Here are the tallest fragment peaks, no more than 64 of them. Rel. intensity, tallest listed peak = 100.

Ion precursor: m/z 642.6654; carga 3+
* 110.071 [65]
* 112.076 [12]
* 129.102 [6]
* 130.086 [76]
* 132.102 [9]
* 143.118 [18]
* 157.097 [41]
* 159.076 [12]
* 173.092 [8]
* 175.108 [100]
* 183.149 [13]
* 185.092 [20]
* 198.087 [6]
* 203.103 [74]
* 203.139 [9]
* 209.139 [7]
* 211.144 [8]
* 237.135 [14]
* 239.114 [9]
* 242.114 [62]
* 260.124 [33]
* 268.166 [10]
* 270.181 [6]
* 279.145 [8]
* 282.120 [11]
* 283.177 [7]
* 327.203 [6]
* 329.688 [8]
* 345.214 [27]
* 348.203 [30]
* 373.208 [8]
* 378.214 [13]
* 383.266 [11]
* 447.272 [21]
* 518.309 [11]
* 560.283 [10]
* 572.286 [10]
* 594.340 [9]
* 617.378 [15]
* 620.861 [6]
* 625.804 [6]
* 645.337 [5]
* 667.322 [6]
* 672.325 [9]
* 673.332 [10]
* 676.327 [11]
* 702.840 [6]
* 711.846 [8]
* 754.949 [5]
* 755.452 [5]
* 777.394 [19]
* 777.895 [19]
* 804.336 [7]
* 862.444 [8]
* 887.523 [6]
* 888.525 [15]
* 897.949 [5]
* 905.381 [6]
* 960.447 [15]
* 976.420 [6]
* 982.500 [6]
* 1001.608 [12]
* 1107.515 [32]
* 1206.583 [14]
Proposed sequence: TTGIPIHVFGTETHMTAI
Estimated probability: 99%
Next best: nothing close
Elemental formula: C86H136N22O26S | Calculated monoisotopic mass: 1924.9717 Da | Explained intensity: 64%
Assigned peaks:
110.07  immonium H
132.10  y1
159.08  internal-TG
173.09  internal-TA
175.11  a2
183.15  internal-IP-CO
185.09  b2-H2O
203.10  b2
203.14  y2
209.14  internal-HV-CO
211.14  internal-IP
237.14  internal-HV
239.11  internal-TH
242.11  b3-H2O
260.12  b3
268.17  internal-GIP
345.21  a4
348.20  internal-PIH
373.21  b4
447.27  internal-PIHV
572.29  y5
594.34  internal-PIHVF
672.33  y12 2+
673.33  y6
777.39  y14 2+
777.90  y14 2+ isotope
897.95  b17 2+
960.45  y9
1107.52  y10
1206.58  y11

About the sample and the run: The sample derives from Homo sapiens. Recorded for this sample: clinical group: histologically normal; time: adult; material: CD4+ T cells; extract: basic reversed-phase peptide fractionation; method: basic reversed-phase fractionation, LTQ Orbitrap Velos; fraction: 13. Method used for fragmentation: HCD.